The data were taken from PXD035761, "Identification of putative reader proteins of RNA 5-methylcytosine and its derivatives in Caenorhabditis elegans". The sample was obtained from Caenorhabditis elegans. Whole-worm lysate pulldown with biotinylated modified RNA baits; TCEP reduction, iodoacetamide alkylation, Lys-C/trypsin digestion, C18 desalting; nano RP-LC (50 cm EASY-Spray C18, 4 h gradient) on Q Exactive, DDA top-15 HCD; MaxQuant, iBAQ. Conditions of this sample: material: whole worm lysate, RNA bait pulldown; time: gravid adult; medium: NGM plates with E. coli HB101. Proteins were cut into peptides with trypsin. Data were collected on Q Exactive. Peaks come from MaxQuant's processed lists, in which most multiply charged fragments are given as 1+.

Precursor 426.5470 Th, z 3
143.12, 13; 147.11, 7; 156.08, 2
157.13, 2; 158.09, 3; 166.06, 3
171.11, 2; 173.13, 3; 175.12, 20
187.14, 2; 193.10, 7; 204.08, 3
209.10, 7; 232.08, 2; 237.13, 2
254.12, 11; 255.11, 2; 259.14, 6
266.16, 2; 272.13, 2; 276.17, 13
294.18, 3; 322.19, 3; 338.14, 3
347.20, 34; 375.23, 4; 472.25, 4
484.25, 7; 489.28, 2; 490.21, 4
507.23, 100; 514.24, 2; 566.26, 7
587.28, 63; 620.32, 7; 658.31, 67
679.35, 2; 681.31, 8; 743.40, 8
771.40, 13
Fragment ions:
y1 +R 175.12
y2 +T 276.17
y3 +A 347.20
y4 +C(+57.02) 507.23
y4^2 254.12
y5 +L 620.32
b2 +DR 272.13
b4 +VT 472.25
b5 +D 587.28
b6 +A 658.31
b7 +L 771.40
y1-17 158.09
y2-17 259.14
y4-17 490.21
b2-17 255.11
a7 743.40
internal C(+57.02)A-28 204.08
internal C(+57.02)A 232.08
Best match: DRVTDALC(+57.02)ATR
Match probability: 0.99
Also possible: none
Formula: C50H88N18O19S
Calculated monoisotopic mass: 1276.6194 Da
Intensity explained: 80%
Cleavages seen: 8 of 10
Observed mass: 1276.619 Da
Order taken from the database: D1-R2, V3-T4